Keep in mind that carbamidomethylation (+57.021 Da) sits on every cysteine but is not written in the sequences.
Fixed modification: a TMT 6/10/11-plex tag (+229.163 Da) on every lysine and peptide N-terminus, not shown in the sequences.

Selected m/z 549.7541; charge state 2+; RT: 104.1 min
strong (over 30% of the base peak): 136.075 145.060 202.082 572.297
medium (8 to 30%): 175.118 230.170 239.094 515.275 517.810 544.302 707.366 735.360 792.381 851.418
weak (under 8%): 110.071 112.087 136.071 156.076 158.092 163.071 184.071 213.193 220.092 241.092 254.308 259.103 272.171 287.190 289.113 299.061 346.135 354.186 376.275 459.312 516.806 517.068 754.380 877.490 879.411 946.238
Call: GGGGGGYGSGGS (99%)
Modifications: only the fixed ones | Precursor mass error: -0.4 ppm | Cleavages seen: 7 of 11 | Protein: Keratin, type II cytoskeletal 1 (KRT1, P04264) | Position in protein: 519-530 | Organism: Homo sapiens | Neutral mass: 1097.494 Da | Cleavage: one end was not made by the enzyme | Stretches of unproven order: G11-S12
Peak assignments: 136.075: imm. Y; 145.060: y2-H2O; 163.071: y2; 202.082: y3-H2O; 220.092: y3; 230.170: cleaved tag; 259.103: int(GSGG); 287.190: b1; 289.113: y4-H2O; 346.135: y5-H2O; 515.275: b5; 544.302: a6; 572.297: b6; 707.366: a7; 735.360: b7; 792.381: b8; 851.418: a9; 879.411: b9

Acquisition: Source species: Chlamydomonas reinhardtii. Sample conditions: method: TMT 6-plex, Q Exactive Plus. Digestion protease: trypsin. Fragmentation method: HCD.